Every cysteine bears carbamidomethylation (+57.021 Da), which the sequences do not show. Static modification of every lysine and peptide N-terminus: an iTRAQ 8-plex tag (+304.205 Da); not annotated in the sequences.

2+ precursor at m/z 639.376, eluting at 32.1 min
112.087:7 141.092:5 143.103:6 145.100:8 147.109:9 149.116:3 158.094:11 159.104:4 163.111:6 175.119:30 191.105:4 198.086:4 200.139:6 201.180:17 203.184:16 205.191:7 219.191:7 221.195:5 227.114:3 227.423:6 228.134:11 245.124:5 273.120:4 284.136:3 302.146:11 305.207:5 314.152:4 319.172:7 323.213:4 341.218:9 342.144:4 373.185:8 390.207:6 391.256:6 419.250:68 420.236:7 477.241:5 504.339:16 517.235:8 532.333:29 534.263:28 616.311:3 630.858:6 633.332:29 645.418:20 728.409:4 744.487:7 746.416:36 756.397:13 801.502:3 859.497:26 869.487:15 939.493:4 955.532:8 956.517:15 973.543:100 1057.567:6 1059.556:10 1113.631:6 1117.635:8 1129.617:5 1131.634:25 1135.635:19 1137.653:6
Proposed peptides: {"NILVGSAGSR": "99%"}
Mods: only the fixed ones; Molecular formula: C47[13C]7H96N17[15N]O17; Matched intensity: 49%; Cleavages seen: 8 of 9
Interpreted peaks: 175.119 -> y1, 319.172 -> y3, 390.207 -> y4, 477.241 -> y5, 534.263 -> y6, 633.332 -> y7, 746.416 -> y8, 859.497 -> y9, 419.250 -> b1, 532.333 -> b2, 645.418 -> b3, 744.487 -> b4, 801.502 -> b5, 158.094 -> y1-NH3, 245.124 -> y2-NH3, 302.146 -> y3-NH3, 373.185 -> y4-NH3, 517.235 -> y6-NH3, 616.311 -> y7-NH3, 728.409 -> y8-H2O, 391.256 -> a1, 504.339 -> a2, 630.858 -> p-NH3²⁺, 273.120 -> internal GSAG, 112.087 -> immonium R-NH3

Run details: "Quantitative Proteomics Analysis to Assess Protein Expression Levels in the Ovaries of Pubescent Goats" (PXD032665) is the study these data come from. The sample was prepared from Capra hircus. Sample details: strain: Anhui white goat; material: ovary; itraq mix: prepubertal and pubertal ovaries. Protease: trypsin. Mass spectrometer: Q Exactive HF.